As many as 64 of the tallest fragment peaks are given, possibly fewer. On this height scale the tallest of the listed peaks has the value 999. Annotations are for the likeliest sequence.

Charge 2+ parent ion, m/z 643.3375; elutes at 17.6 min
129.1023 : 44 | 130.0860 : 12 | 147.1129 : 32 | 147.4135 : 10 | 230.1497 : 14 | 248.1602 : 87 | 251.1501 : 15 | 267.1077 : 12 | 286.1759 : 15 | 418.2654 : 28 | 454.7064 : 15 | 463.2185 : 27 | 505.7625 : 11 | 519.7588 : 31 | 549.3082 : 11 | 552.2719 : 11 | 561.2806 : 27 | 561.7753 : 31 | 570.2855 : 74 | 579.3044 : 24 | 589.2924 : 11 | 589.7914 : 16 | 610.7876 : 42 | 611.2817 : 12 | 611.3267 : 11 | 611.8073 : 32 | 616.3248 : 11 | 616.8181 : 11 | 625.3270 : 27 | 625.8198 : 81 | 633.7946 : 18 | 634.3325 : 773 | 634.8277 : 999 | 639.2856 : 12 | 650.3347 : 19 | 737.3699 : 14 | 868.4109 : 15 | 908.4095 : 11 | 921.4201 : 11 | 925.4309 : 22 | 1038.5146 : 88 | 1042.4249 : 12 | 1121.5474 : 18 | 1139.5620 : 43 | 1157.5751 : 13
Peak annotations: 147.1129 y1; 248.1602 y2; 418.2654 y4; 549.3082 y5; 579.3044 y10(2+); 650.3347 b5; 737.3699 b6; 868.4109 b7; 925.4309 b8; 463.2185 b8(2+); 1038.5146 b9; 519.7588 b9(2+); 1139.5620 b10; 570.2855 b10(2+); 129.1023 y1-H2O; 130.0860 y1-NH3; 230.1497 y2-H2O; 908.4095 b8-NH3; 454.7064 b8-NH3(2+); 1121.5474 b10-H2O; 561.2806 b10-H2O(2+); 561.7753 b10-NH3(2+); 634.3325 prec-H2O(2+); 634.8277 prec-NH3(2+)
Putative peptide: QHREVSMGLTK (99%)
Modifications: none | Formula: C53H92N18O17S | Precursor error: -0.3 ppm | Explained intensity: 86%

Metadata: Sample conditions: run type: standard. Fragmentation was done with HCD. The peptides are synthetic standards.